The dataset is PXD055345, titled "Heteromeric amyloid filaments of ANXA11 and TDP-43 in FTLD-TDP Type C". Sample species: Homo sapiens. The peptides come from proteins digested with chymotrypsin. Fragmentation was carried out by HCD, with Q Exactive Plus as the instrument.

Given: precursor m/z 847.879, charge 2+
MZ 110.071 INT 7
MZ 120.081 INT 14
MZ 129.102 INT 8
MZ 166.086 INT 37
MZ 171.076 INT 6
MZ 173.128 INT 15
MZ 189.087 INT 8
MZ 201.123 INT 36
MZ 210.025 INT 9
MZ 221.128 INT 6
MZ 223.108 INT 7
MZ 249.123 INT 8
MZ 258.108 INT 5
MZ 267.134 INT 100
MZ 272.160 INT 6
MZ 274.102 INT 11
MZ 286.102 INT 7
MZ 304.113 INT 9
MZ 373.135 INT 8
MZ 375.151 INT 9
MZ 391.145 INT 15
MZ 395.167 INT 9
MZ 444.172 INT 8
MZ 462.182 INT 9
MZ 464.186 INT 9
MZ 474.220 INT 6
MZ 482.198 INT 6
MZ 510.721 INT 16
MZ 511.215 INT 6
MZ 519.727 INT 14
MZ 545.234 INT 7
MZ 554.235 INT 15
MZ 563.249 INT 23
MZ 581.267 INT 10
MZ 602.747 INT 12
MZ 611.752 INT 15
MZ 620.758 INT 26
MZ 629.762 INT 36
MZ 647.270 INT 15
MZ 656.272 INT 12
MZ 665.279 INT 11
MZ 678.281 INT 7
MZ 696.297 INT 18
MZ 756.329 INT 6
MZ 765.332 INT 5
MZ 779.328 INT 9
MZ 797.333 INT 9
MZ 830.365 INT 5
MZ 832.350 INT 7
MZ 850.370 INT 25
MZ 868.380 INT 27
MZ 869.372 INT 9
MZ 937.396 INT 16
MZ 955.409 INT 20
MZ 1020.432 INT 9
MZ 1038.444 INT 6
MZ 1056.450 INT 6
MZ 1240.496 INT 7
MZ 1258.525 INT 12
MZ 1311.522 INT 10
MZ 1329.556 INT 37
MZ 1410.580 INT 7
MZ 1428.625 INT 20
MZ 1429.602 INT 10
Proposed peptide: EQHSVDTASTSDAVTF - 99%
Mods: none | Share of listed intensity explained: 77% | Backbone bonds with an ion: 13 of 15 | Protein match: Cytoplasmic dynein 1 heavy chain 1 (DYNC1H1, Q14204) | Protein positions: 1154-1169 | Precursor neutral mass: 1693.743 Da
Fragment matches:
110.071 H immonium
120.081 F immonium
166.086 y1
171.076 int. ST-H2O
173.128 int. VT-CO
189.087 int. ST
201.123 int. VT
249.123 y2-H2O
258.108 b2
267.134 y2
272.160 int. AVT
274.102 int. SDA
286.102 int. TSD-H2O
304.113 int. TSD
375.151 int. DTAS
391.145 int. STSD
395.167 b3
464.186 b4-H2O
482.198 b4
519.727 b10-H2O(2+)
563.249 b5-H2O
581.267 b5
620.758 b12-H2O(2+)
629.762 b12(2+)
656.272 b13-H2O(2+)
665.279 b13(2+)
678.281 b6-H2O
696.297 b6
756.329 b15-H2O(2+)
765.332 b15(2+)
779.328 b7-H2O
797.333 b7
850.370 b8-H2O
868.380 b8
937.396 b9-H2O
955.409 b9
1038.444 b10-H2O
1056.450 b10
1240.496 b12-H2O
1258.525 b12
1329.556 b13
1428.625 b14